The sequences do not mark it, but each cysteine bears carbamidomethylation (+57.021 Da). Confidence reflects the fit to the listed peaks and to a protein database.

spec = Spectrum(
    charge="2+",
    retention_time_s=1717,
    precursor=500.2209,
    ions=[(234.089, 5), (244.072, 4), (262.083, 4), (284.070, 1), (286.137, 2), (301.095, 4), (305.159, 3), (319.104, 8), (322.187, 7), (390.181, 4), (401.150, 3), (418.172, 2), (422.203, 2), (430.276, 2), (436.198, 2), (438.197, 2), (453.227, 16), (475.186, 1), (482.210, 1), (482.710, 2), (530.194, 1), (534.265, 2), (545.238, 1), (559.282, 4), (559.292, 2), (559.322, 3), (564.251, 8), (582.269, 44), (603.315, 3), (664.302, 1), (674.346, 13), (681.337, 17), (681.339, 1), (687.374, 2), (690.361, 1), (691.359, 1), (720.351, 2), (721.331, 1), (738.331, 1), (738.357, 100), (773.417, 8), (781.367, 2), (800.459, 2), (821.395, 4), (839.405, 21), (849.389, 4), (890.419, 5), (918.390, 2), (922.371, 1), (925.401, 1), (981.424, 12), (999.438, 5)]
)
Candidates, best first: {"CTGVEMFR": "high, 99%"}
Elemental formula: C41H66N12O13S2
Calculated monoisotopic mass: 998.4314 Da
Matched intensity: 71%
From protein: Elongation factor Tu (tufA, Q99QM0)
Taxon: Caulobacter vibrioides
Neutral mass: 998.427 Da
Specificity: one end was not made by the enzyme
Order not fixed by the main ion series: F7-R8
Interpreted peaks:
* 738.357 = y6
* 582.269 = y4
* 839.405 = y7
* 453.227 = y3
* 564.251 = y4-H2O
* 319.104 = b3
* 322.187 = y2
* 234.089 = a2
* 999.438 = precursor
* 821.395 = y7-H2O
* 301.095 = b3-H2O
* 390.181 = a4
* 244.072 = b2-H2O
* 262.083 = b2
* 305.159 = y2-NH3
* 436.198 = y3-NH3
* 286.137 = int(GVE)
* 720.351 = y6-H2O
* 418.172 = b4
* 721.331 = y6-NH3
* 681.339 = y5
* 664.302 = y5-NH3

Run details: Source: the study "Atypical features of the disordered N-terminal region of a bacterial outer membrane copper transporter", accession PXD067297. Origin (species): Caulobacter vibrioides NA1000. Recorded for this sample: strain: NA1000; medium: PYE. Protease: trypsin. Tandem mass spectra were obtained on timsTOF Pro.